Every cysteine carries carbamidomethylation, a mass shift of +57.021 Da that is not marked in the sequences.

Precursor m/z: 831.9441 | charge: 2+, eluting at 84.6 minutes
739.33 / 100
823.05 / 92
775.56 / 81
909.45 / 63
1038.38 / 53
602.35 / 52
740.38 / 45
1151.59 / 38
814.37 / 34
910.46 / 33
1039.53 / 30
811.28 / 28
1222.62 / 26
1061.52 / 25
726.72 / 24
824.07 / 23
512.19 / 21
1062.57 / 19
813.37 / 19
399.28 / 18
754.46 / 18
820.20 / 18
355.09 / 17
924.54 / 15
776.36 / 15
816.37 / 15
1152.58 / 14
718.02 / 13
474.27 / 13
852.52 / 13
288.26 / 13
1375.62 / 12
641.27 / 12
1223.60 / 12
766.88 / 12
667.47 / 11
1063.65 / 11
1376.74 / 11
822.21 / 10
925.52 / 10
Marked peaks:
288.26 → y2
399.28 → y3-H2O
474.27 → y4
512.19 → b5
602.35 → y6
667.47 → y13-H2O(2+)
718.02 → y14-H2O(2+)
739.33 → y7
740.38 → y7 iso1
754.46 → b7
775.56 → y15(2+)
811.28 → b8
823.05 → precursor-H2O(2+)
852.52 → y8
909.45 → y9
910.46 → y9 iso1
924.54 → b9
925.52 → b9 iso1
1038.38 → y10
1039.53 → y10 iso1
1061.52 → b10
1062.57 → b10 iso1
1151.59 → y11
1152.58 → y11 iso1
1222.62 → y12
1223.60 → y12 iso1
1375.62 → b14
1376.74 → b14 iso1
Match: IPTEAIEGIHGAGELR, 0.99
Formula: C72H119N21O24; Precursor mass error: -0.0 ppm; Share of listed intensity explained: 81%; Bond coverage: 10 of 15; Precursor neutral mass: 1661.874 Da; Order not fixed by the main ion series: P2-E4, G11-A12, G13-E14, L15-R16

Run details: The proteins had been digested by trypsin. Instrument = LTQ Orbitrap Velos; fragmentation = CID. Fragment m/z values are accurate only to about 0.5.